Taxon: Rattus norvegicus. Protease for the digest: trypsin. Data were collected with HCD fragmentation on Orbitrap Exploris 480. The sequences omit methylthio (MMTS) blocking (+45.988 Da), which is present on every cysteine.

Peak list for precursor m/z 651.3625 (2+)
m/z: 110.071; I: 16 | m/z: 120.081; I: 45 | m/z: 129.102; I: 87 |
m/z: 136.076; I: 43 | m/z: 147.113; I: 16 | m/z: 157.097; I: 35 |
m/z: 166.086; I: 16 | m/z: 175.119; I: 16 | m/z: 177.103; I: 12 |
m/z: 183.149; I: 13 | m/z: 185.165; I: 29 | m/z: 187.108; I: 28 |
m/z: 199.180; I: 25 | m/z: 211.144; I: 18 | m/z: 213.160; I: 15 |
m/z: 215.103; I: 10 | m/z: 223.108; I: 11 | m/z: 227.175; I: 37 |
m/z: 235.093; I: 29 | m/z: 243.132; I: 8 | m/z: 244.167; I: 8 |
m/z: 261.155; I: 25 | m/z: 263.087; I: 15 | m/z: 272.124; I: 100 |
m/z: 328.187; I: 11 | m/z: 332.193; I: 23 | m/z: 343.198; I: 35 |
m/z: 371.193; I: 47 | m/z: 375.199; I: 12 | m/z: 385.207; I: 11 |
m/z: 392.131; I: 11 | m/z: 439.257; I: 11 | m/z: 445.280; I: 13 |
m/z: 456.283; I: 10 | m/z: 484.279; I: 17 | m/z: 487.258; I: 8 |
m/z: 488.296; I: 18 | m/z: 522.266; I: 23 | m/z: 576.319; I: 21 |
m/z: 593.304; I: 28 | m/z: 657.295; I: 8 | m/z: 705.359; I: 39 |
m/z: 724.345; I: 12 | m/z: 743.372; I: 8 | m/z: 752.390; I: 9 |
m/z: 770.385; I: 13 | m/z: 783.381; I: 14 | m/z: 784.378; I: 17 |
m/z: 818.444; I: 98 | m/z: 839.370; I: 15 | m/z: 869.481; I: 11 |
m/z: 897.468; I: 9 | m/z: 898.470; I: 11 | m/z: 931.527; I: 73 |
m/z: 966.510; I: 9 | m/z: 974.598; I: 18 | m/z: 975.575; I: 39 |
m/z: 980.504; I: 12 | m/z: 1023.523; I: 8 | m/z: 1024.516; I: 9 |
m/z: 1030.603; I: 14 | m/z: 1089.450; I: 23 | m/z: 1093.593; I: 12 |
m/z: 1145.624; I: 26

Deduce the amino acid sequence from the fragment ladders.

Precursor m/z 651.3625 at 2+ works out to 1300.710 Da neutral mass.

y ions: C-terminus first, starting mass water plus a proton (19.018):
y1 147.113: +128.095 = K
y2 261.155: +114.042 = N
y3 332.193: +71.038 = A
y4 445.280: +113.087 = L/I
y5 576.319: +131.039 = M
y6 705.359: +129.040 = E
y7 818.444: +113.085 = L/I
y8 931.527: +113.083 = L/I
y9 1030.603: +99.076 = V
y10 1145.624: +115.021 = D
Final y -> MH+: 156.09 = a gap, perhaps R, or G + V

The b-ion series, read from the N-terminus, with a start of 1.007 (one proton):
b(n) 157.097: +156.090 = a gap, perhaps R, or G + V
b(n) 272.124: +115.027 = D
b(n) 371.193: +99.069 = V
b(n) 484.279: +113.086 = L/I

The steps fix <gap 156.090>DVLLEMLANK, where a mass stands for residues that they leave open. Read L as L or I.

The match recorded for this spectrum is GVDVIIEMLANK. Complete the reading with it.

GV accounts for the 156.090 gap (calc. 156.090).
Peptide mass: 1300.706 Da (calculated).

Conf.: 99%
Matched peaks: 272.124 [b3]; 818.444 [y7]; 129.102 [a2]; 931.527 [y8]; 371.193 [b4]; 705.359 [y6]; 227.175 [II internal]; 157.097 [b2]; 343.198 [a4]; 185.165 [VI-CO internal]; 187.108 [VD-CO internal]; 1145.624 [y10]; 199.180 [II-CO internal]; 261.155 [y2]; 332.193 [y3]; 576.319 [y5]; 484.279 [b5]; 147.113 [y1]; 213.160 [VI internal]; 1030.603 [y9]; 445.280 [y4]; 328.187 [DVI internal]; 215.103 [VD internal]; 456.283 [a5]; 243.132 [IE internal]; 487.258 [IIEM internal]